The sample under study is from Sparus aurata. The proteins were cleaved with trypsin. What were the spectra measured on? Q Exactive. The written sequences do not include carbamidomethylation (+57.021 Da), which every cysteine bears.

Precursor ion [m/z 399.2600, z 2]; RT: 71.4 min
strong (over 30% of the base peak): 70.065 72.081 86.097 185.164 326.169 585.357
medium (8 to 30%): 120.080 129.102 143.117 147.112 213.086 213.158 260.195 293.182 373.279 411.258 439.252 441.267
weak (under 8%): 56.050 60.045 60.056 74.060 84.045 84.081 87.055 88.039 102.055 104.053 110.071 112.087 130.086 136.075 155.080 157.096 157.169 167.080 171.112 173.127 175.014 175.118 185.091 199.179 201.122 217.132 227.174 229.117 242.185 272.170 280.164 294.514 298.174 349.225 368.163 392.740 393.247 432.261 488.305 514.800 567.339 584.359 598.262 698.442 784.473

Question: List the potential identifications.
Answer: VLPDLIK (prob. 99%)

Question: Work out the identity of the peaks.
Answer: L/I immonium 86.097, V immonium 72.081, a_2 185.164, internal-LPD 326.169, y_5 585.357, P immonium 70.065, internal-PD 213.086, y_5++ 293.182, b_2 213.158, y_1 147.112, internal-LPDL 439.252, y_1-H2O 129.102, y_3 373.279, y_2 260.195, K-NH3 immonium 84.081, y_4 488.305, y_1-NH3 130.086, internal-PD-CO 185.091, internal-LI-CO 199.179, internal-DL 229.117, y_6 698.442, internal-LI 227.174, internal-DL-CO 201.122, y_2-H2O 242.185, D immonium 88.039

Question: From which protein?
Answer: glutamine--fructose-6-phosphate transaminase (isomerizing) (GFPT1, A0A671UHW3), residues 503 to 509.

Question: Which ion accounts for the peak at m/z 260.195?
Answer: m/z 260.195 is due to y_2, that is, the last 2 residues (IK), charge 1+.

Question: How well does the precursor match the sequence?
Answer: The mass error is -0.5 ppm, as the calculated m/z is 399.2602.

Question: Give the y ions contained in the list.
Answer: y1, y2, y3, y4, y5 and y6.